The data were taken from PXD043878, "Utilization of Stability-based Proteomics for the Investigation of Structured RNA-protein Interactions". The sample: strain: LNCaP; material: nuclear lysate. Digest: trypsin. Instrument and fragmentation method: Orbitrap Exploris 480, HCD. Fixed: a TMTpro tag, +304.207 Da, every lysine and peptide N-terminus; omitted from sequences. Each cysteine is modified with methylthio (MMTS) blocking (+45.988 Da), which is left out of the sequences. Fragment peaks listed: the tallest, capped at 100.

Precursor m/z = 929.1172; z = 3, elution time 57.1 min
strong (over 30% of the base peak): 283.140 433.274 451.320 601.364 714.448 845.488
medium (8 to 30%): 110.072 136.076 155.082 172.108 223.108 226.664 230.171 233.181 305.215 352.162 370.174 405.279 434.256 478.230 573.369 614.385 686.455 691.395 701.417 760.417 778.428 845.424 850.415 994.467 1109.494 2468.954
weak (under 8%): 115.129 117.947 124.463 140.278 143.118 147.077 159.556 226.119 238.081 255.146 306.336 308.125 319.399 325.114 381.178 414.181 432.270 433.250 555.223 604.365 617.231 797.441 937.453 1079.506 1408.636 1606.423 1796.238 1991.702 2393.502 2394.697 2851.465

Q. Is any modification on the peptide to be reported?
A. No reportable modification.

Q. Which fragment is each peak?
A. {"451.320": "y1 +K", "614.385": "y2 +Y", "701.417": "y3 +S", "850.415": "y4 +C", "937.453": "y5 +S", "994.467": "y6 +G", "1109.494": "y7 +D", "1408.636": "y10 +GLE", "433.274": "b1 +Q", "601.364": "b3 +PA", "714.448": "b4 +I", "845.488": "b5 +M", "405.279": "a1", "573.369": "a3", "686.455": "a4", "155.082": "int(PG)", "283.140": "int(PGQ)", "308.125": "int(SYG)", "370.174": "int(PGQS)", "414.181": "int(MPGQ)", "136.076": "imm Y", "305.215": "cleaved tag"}

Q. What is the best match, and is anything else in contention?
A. QPAIMPGQSYGLEDGSCSYK - high, 99%

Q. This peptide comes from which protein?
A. Heterogeneous nuclear ribonucleoprotein L (HNRNPL, P14866), residues 456 to 475.

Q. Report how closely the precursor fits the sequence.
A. From the calculated m/z, 929.1212, an error of -4.3 ppm follows.

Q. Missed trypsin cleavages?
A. Missed sites: 0.